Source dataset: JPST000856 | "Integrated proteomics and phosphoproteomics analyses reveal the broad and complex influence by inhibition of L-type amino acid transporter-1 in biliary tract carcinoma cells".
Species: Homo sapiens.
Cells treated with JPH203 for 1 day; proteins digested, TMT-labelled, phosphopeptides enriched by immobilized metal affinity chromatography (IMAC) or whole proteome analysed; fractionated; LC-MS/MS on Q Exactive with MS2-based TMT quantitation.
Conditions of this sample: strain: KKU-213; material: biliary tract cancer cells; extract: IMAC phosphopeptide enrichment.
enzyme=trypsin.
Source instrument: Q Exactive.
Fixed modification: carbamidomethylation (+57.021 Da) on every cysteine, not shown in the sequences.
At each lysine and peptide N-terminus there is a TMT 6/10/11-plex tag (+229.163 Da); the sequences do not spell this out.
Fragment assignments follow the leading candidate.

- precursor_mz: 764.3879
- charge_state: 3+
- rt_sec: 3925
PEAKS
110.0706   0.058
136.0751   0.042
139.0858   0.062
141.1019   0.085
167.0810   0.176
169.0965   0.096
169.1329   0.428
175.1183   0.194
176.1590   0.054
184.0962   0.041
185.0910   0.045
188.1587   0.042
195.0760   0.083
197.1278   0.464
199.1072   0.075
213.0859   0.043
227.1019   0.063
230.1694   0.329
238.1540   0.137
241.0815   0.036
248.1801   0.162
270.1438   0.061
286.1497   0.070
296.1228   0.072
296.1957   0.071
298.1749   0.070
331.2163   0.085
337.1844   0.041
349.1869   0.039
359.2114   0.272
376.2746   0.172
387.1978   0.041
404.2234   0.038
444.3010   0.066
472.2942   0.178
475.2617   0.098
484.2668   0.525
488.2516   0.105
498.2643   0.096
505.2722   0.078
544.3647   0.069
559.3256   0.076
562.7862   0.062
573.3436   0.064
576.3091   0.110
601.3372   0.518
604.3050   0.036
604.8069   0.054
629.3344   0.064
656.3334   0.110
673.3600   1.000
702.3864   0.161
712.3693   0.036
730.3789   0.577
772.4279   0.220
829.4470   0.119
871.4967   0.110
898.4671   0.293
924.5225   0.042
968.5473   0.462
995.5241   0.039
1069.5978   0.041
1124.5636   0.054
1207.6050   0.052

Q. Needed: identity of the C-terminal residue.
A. Residue: arginine (R).

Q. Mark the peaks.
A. 175.12: y1 +R, 404.22: y3 +TQ, 505.27: y4 +T, 576.31: y5 +A, 673.36: y6 +P, 337.18: y6^2+, 772.43: y7 +V, 871.50: y8 +V, 968.55: y9 +P, 1069.60: y10 +T, 359.21: b1 +E, 472.29: b2 +L, 601.34: b3 +E, 730.38: b4 +E, 829.45: b5 +V, 286.15: y2-NH3, 387.20: y3-NH3, 656.33: y6-NH3, 712.37: b4-H2O, 898.47: b6-H3PO4, 995.52: b7-H3PO4, 1124.56: b8-H3PO4, 331.22: a1, 444.30: a2, 573.34: a3, 702.39: a4, 141.10: int. PA-CO, 169.10: int. PA, 169.13: int. PV-CO, 197.13: int. PV, 199.11: int. TP, 227.10: int. PE, 270.14: int. PAT, 296.20: int. PVV, 298.17: int. TPV, 230.17: whole tag

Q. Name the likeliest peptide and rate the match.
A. ELEEVS(ph)PETPVVPATTQR
Confidence in the match: 99%
Could also be: n/a

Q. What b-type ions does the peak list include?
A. b1, b2, b3, b4 and b5.

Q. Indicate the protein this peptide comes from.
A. Plectin (PLEC, Q15149), residues 144 to 161.